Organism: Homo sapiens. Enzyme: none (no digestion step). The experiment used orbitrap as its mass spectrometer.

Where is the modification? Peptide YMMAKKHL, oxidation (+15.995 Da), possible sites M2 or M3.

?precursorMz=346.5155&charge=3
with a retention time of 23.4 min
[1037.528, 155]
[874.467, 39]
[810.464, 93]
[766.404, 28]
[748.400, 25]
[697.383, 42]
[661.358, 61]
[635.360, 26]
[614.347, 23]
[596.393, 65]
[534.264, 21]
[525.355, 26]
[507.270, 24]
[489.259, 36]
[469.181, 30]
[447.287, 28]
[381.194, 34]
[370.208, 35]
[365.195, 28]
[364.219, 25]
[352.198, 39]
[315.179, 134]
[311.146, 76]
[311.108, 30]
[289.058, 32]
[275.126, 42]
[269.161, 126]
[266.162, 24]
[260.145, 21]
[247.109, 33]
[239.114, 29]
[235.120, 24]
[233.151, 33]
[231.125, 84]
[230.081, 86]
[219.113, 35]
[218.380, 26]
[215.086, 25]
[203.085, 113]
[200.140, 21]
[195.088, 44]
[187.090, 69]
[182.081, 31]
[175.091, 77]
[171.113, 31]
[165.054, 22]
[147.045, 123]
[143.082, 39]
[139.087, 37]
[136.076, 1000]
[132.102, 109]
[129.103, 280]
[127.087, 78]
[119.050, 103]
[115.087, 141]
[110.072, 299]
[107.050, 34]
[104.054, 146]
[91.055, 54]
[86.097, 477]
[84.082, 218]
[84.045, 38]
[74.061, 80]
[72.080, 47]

The peptide is YM[+15.9949]MAKKHL; the site is M2. Supporting ion data: b2 at 311.108 and y6++ at 364.219. Fit: M2, not M3.

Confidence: high, 98%
Peaks accounted for:
84.082,imm(K-NH3)
86.097,imm(L/I)
104.054,imm(M)
110.072,imm(H)
132.102,y1
136.076,imm(Y)
175.091,internal MA-CO
200.140,internal AK
203.085,internal MA
247.109,b2-CH4SO
266.162,internal KH
269.161,y2
311.108,b2
364.219,y6++
525.355,y4
596.393,y5
810.464,y7-CH4SO
874.467,y7
1037.528,prec